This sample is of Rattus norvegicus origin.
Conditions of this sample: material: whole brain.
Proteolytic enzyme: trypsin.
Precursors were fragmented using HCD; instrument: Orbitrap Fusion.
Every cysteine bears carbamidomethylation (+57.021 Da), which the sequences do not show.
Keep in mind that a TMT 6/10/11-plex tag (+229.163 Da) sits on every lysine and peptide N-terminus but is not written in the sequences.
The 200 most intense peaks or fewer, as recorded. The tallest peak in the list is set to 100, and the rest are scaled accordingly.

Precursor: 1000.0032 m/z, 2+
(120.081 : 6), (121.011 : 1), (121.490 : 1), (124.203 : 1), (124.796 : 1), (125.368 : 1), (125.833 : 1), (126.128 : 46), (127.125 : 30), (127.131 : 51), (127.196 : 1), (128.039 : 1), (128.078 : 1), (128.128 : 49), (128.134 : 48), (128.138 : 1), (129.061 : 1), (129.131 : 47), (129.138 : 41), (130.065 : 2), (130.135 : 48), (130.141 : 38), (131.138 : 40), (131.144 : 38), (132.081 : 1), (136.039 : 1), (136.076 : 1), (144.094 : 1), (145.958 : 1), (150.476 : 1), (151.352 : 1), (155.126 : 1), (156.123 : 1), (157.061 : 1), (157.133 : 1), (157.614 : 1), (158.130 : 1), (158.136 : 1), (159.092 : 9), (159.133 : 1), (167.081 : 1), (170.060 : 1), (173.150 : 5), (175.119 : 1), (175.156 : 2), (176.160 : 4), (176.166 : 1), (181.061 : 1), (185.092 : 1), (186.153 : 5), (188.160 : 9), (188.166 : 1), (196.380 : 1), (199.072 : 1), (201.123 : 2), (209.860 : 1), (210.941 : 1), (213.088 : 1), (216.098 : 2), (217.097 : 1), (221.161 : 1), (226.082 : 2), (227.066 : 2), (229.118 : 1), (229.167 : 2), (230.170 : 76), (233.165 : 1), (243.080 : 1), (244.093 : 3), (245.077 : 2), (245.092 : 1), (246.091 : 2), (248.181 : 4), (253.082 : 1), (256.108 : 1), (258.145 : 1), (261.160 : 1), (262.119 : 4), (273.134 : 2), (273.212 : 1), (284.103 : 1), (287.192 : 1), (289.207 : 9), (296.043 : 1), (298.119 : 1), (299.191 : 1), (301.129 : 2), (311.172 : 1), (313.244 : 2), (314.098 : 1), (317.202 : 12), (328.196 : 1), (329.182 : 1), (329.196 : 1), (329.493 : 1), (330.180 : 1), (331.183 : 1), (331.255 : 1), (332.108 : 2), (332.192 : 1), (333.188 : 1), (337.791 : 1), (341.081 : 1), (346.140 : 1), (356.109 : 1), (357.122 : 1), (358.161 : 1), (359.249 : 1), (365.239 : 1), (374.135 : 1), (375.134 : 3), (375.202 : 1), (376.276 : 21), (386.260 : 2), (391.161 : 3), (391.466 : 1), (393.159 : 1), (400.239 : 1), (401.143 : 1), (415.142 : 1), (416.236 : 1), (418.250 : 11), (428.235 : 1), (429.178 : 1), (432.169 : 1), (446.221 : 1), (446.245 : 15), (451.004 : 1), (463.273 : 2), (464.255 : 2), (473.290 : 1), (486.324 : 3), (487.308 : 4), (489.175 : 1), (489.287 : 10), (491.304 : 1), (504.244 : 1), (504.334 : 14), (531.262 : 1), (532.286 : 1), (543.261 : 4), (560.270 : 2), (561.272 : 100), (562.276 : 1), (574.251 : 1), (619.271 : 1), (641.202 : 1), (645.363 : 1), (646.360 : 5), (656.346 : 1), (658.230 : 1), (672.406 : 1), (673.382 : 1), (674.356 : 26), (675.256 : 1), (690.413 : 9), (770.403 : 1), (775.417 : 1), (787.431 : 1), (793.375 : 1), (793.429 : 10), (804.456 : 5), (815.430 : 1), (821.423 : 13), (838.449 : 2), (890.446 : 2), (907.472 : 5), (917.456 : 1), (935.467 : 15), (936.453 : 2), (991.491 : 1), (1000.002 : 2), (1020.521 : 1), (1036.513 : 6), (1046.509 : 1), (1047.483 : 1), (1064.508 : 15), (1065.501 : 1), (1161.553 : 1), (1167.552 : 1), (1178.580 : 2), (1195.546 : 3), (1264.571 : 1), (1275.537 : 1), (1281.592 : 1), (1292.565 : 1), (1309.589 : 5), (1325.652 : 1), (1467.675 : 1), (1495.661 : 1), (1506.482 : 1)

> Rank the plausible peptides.
SEDLFNEMNWQK [0.99]

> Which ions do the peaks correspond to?
120.081 immonium F, 126.128 tag reporter, 127.125 tag reporter, 127.131 tag reporter, 128.128 tag reporter, 128.134 tag reporter, 128.138 tag reporter, 129.131 tag reporter, 129.138 tag reporter, 130.135 tag reporter, 130.141 tag reporter, 131.138 tag reporter, 131.144 tag reporter, 159.092 immonium W, 201.123 DL-CO internal, 216.098 NE-CO internal, 226.082 NE-H2O internal, 227.066 ED-H2O internal, 229.118 DL internal, 230.170 tag ion, 233.165 LF-CO internal, 244.093 NE internal, 245.077 ED internal, 246.091 MN internal, 261.160 LF internal, 262.119 FN internal, 273.134 NW-CO internal, 289.207 a_1, 301.129 NW internal, 317.202 b_1, 357.122 NEM-H2O internal, 358.161 EDL internal, 359.249 y_1-NH3, 375.134 NEM internal, 375.202 LFN internal, 376.276 y_1, 391.161 FNE internal, 418.250 a_2, 428.235 b_2-H2O, 432.169 MNW internal, 446.245 b_2, 486.324 y_2-H2O, 487.308 y_2-NH3, 489.175 NEMN internal, 504.244 LFNE internal, 504.334 y_2, 543.261 b_3-H2O, 561.272 b_3, 562.276 b_3 13C, 646.360 a_4, 656.346 b_4-H2O, 672.406 y_3-H2O, 673.382 y_3-NH3, 674.356 b_4, 690.413 y_3, 787.431 y_4-NH3, 793.429 a_5, 804.456 y_4, 821.423 b_5, 907.472 a_6, 917.456 b_6-H2O, 935.467 b_6, 991.491 p-NH3++, 1000.002 p++, 1036.513 a_7, 1047.483 b_7-NH3, 1064.508 b_7, 1161.553 y_7-NH3, 1167.552 a_8, 1178.580 y_7, 1195.546 b_8, 1281.592 a_9, 1292.565 b_9-NH3, 1309.589 b_9, 1325.652 y_8, 1467.675 a_10, 1495.661 b_10

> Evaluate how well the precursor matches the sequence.
A theoretical m/z of 1000.0034 puts the error at -0.2 ppm.